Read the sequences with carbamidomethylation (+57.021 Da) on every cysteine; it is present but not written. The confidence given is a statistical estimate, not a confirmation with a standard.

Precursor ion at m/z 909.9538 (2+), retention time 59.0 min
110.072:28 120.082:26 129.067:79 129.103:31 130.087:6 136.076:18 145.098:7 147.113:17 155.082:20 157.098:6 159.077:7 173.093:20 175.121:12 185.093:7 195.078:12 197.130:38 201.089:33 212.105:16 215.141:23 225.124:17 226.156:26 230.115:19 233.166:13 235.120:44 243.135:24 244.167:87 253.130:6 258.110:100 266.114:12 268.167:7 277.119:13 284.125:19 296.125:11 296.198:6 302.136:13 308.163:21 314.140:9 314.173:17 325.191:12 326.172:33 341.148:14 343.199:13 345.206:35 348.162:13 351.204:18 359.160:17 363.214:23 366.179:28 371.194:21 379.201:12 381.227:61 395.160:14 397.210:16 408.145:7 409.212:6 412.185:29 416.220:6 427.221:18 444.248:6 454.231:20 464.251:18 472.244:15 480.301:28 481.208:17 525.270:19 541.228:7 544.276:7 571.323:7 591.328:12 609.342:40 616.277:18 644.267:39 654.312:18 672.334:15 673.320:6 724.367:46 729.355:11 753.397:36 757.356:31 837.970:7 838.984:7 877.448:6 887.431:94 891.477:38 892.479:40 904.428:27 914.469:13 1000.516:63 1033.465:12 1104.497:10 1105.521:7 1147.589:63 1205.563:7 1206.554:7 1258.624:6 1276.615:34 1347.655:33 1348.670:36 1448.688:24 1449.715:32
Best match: GAELTAEFLYDEVHPK, 0.99
PTMs: none; Mass error: +5.2 ppm; Matched intensity: 64%; Source protein: Twinfilin-2 (TWF2, Q6IBS0); Position in protein: 300-315; Species: Homo sapiens; Order not fixed by the main ion series: G1-A2
Matched peaks:
ion	m/z
y_1 +K	147.113
y_2 +P	244.167
y_3 +H	381.227
y_4 +V	480.301
y_5 +E	609.342
y_6 +D	724.367
y_7 +Y	887.431
y_8 +L	1000.516
y_9 +F	1147.589
y_10 +E	1276.615
y_11 +A	1347.655
b_2 +GA	129.067
b_3 +E	258.110
b_4 +L	371.194
b_5 +T	472.244
y_1-18	129.103
y_1-17	130.087
y_2-18	226.156
y_3-18	363.214
y_5-18	591.328
y_10-18	1258.624
b_5-18	454.231
b_6-18	525.270
b_7-18	654.312
b_9-18	914.469
a_3	230.115
a_4	343.199
a_5	444.248
int TA-28	145.098
int TA-18	155.082
int TA	173.093
int LT-18	197.130
int AE	201.089
int LT	215.141
int EL-18	225.124
int HP	235.120
int EL	243.135
int EF	277.119
int TAE-18	284.125
int TAE	302.136
int AEL	314.173
int EVH	366.179
int YDE	408.145
int DEVH	481.208
imm(H)	110.072
imm(F)	120.082
imm(Y)	136.076
y_11 iso1	1348.670

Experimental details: Sampled organism(s): Homo sapiens. Fragmented by HCD.